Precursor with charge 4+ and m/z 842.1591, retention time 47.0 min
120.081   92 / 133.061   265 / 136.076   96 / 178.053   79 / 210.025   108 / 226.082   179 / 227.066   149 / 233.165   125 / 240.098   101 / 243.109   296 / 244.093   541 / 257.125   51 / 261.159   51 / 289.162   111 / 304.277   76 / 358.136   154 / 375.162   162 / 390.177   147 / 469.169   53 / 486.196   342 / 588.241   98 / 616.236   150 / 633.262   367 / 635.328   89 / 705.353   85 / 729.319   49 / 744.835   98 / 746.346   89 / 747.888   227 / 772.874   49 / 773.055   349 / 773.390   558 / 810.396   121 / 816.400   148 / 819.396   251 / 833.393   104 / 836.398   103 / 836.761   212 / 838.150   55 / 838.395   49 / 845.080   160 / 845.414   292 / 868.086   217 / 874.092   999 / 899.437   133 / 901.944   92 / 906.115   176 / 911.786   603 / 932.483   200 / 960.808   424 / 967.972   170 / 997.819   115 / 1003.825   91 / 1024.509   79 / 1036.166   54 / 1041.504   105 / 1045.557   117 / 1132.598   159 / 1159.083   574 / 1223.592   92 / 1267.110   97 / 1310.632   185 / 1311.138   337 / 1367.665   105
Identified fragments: 289.16 (y2); 705.35 (y6); 819.40 (y7); 932.48 (y8); 1045.56 (y9); 1132.60 (y10); 635.33 (y11^2); 747.89 (y13^2); 899.44 (y16^2); 967.97 (y17^2); 1024.51 (y18^2); 1159.08 (y21^2); 773.06 (y21^3); 1223.59 (y22^2); 1267.11 (y23^2); 845.08 (y23^3); 1310.63 (y24^2); 874.09 (y24^3); 911.79 (y25^3); 960.81 (y26^3); 1041.50 (y28^3); 244.09 (b2); 358.14 (b3); 486.20 (b4); 633.26 (b5); 746.35 (b6); 226.08 (b2-H2O); 227.07 (b2-NH3); 469.17 (b4-NH3); 616.24 (b5-NH3); 729.32 (b6-NH3); 233.17 (internal FI-CO); 243.11 (internal QN); 261.16 (internal FI); 390.18 (internal NQF); 120.08 (imm(F)); 773.39 (y21^3 13C); 845.41 (y23^3 13C); 1311.14 (y24^2 13C)
Sequence: DQNQFISSEPTALHSSEPQHSLINSTVENR, 99%
Elemental formula: C141H221N43O53
Precursor error: +4.5 ppm
Share of listed intensity explained: 76%
Protein: Zinc finger and BTB domain-containing protein 26 (ZBTB26, Q9HCK0)
Protein positions: 199-228
Species: Homo sapiens
Order taken from the database: D1-Q2, P10-A12, S15-E17, P18-Q19, S25-E28, N29-R30

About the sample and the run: The biological source of the sample is Homo sapiens. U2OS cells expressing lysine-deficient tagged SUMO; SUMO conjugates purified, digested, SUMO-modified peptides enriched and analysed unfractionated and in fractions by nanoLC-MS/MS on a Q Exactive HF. Recorded for this sample: strain: U2OS; material: cells; method: Q Exactive HF; fraction: F3. Peptides were generated by digestion with trypsin. Peptides were fragmented with HCD.